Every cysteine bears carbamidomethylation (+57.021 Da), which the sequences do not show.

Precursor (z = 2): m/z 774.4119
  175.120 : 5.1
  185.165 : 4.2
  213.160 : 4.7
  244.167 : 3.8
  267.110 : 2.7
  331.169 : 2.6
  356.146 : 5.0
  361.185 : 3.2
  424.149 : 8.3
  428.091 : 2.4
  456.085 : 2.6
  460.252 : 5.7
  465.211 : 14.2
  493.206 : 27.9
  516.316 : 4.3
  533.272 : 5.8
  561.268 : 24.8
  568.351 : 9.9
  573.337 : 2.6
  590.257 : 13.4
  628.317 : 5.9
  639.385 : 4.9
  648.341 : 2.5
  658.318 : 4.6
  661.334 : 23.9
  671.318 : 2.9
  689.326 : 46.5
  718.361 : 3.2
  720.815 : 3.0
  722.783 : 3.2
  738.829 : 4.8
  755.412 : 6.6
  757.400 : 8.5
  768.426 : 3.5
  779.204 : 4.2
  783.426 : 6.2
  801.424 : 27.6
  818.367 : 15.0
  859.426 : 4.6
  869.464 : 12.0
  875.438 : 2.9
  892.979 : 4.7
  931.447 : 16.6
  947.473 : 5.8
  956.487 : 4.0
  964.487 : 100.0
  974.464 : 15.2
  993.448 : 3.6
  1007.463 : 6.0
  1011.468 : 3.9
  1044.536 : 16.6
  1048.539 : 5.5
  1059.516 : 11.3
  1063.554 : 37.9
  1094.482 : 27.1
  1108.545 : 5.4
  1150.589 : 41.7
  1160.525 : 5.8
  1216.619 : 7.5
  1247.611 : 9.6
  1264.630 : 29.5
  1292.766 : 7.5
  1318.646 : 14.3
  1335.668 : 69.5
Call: VLANSVYNNIVADR (99%)
Formula: C67H110N20O22
Calculated mass: 1546.8104 Da
Error: -0.7 ppm
Explained intensity: 45%
Bonds covered: 10 of 13
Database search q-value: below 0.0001
From protein: DNA/RNA-binding protein KIN17 (BN1205_033870, V4Z9P9)
Protein's organism: Toxoplasma gondii
Observed mass: 1546.809 Da
Peak annotations: 175.12 -> y1, 361.19 -> y3, 460.25 -> y4, 573.34 -> y5, 801.42 -> y7, 964.49 -> y8, 1063.55 -> y9, 1150.59 -> y10, 1264.63 -> y11, 1335.67 -> y12, 213.16 -> b2, 1247.61 -> y11-NH3, 1318.65 -> y12-NH3, 185.17 -> a2

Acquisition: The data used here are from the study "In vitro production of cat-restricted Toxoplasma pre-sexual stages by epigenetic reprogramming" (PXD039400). Species listed for the study: Homo sapiens and Toxoplasma gondii RH. Experimental condition: strain: RH AP2XII-1 mAID / AP2XI-2 mAID; material: infected human foreskin fibroblast cells; genotype: AP2XII-1 and AP2XI-2 conditional double knockdown (auxin-inducible degron); treatment: indole-3-acetic acid (AP2 depletion); time: 48 h; medium: DMEM with 10% fetal bovine serum. Cleaved with trypsin. MS used: Q Exactive HF.